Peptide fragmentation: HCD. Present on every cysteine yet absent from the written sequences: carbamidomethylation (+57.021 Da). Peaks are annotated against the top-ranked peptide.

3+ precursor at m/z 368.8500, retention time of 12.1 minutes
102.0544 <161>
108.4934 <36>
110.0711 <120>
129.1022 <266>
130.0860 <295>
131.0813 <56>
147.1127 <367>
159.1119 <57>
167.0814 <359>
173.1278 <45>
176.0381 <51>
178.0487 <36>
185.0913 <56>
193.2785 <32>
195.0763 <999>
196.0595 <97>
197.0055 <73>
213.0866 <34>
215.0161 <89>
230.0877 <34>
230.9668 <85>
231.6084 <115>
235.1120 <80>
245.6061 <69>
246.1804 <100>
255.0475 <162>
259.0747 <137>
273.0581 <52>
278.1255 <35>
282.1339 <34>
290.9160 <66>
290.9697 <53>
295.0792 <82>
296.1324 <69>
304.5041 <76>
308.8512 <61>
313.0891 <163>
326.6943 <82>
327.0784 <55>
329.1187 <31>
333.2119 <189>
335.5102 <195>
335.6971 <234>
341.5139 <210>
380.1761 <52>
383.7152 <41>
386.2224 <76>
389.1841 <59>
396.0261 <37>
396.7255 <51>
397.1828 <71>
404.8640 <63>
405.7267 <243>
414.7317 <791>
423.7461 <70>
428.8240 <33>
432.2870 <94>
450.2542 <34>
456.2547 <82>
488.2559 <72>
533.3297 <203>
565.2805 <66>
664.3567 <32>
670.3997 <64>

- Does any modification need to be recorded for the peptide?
  Yes, the peptide bears oxidation on M2.

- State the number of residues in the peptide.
  10 amino acid residues.

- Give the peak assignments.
  147.1127	y1 +K
246.1804	y2 +V
333.2119	y3 +S
432.2870	y4 +V
533.3297	y5 +T
670.3997	y6 +H
335.6971	y6^2+
386.2224	y7^2+ +T
414.7317	y8^2+ +G
488.2559	y9^2+ +M[Oxidation]
129.1022	y1-H2O
130.0860	y1-NH3
326.6943	y6-H2O^2+
405.7267	y8-H2O^2+
213.0866	b2-CH4SO
259.0747	b2-H2O
102.0544	a1
397.1828	internal-GTHT
110.0711	immonium H

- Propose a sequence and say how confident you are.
  EM[Oxidation]GTHTVSVK, secure, 99%

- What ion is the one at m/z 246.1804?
  That's y2 at m/z 246.1804, in other words the last 2 residues (VK), charge 1+.